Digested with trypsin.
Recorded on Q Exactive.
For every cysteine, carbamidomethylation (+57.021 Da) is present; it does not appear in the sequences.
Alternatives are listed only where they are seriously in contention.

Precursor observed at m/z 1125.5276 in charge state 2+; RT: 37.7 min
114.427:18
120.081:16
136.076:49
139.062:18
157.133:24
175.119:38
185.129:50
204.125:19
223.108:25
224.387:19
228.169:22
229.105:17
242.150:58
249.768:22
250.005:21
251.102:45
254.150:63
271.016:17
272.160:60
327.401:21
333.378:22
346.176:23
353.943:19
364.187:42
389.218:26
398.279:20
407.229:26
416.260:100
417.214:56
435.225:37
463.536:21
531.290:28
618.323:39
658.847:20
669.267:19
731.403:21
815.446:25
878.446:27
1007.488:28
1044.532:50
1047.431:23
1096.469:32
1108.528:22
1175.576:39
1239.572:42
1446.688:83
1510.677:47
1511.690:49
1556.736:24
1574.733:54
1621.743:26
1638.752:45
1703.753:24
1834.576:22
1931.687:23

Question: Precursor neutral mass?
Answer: That works out to 2249.041 Da: (m/z − 1.00728) × 2.

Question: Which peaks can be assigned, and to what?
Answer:
- 175.119: y(1) +R
- 416.260: y(3) +LQ
- 531.290: y(4) +D
- 618.323: y(5) +S
- 731.403: y(6) +L
- 878.446: y(7) +M(+15.99)
- 1007.488: y(8) +E
- 1108.528: y(9) +T
- 1239.572: y(10) +M
- 185.129: b(2) +AL
- 272.160: b(3) +S
- 435.225: b(4) +Y
- 1044.532: y(9)-CH4SO
- 1175.576: y(10)-CH4SO
- 1638.752: y(14)-CH4SO
- 254.150: b(3)-H2O
- 417.214: b(4)-H2O
- 157.133: a(2)
- 407.229: a(4)
- 346.176: internal-LSY-H2O
- 364.187: internal-LSY
- 136.076: imm(Y)

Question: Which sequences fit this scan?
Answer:
- ALSYLQSTM(+15.99)MTEM(+15.99)LSDLQR - 98%

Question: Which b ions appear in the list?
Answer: b2, b3 and b4.

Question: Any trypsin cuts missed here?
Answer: None were missed.

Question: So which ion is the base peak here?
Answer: For m/z 416.260, the assignment is y(3): the last 3 residues (LQR), charge 1+.

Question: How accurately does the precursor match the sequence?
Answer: Taking 1125.5262 as the calculated m/z, the error equals +1.3 ppm.